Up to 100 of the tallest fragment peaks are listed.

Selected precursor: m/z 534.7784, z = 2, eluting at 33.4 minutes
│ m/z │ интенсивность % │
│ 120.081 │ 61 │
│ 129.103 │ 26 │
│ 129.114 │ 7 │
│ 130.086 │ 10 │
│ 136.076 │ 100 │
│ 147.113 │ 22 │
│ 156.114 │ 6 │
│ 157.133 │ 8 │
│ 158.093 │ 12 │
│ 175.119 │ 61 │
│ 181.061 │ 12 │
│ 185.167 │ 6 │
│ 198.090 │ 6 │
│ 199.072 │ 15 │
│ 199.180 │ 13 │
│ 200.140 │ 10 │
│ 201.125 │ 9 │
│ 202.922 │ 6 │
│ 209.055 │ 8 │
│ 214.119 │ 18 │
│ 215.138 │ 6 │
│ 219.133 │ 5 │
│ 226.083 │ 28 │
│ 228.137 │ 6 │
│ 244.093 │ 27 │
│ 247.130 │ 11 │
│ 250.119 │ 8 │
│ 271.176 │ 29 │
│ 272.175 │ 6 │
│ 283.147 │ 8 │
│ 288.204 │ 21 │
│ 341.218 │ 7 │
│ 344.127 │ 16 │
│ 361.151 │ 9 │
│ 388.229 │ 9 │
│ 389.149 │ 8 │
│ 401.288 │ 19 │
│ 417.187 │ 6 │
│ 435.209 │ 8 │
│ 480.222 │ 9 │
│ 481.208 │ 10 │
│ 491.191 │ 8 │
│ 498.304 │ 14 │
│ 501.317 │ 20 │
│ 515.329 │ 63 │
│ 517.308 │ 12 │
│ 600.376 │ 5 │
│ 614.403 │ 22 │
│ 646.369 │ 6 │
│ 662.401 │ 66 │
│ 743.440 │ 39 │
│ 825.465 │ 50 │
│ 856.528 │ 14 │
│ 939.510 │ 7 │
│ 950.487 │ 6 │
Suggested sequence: ENYFNLLR, almost certain, 99%
Modified residues: none
Formula: C49H73N13O14
Explained intensity: 58%
Cleavages seen: 7 of 7
Neutral mass: 1067.542 Da
Residues whose order the peaks leave open: none
Assigned peaks: 136.076 immonium Y, 662.401 y5, 515.329 y4, 120.081 immonium F, 175.119 y1, 825.465 y6, 271.176 y2-NH3, 226.083 b2-H2O, 244.093 b2, 288.204 y2, 401.288 y3, 498.304 y4-NH3, 158.093 y1-NH3, 389.149 b3-H2O, 129.114 immonium R, 341.218 internal-NLL, 939.510 y7

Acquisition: Conditions of this sample: organism: Plasmodium falciparum; strain: NF54; extract: streptavidin pull-down of biotinylated proteins; method: nanoLC-MS/MS Orbitrap Exploris 480 DDA positive mode. The proteins were cleaved with trypsin. Fragmentation was done with HCD.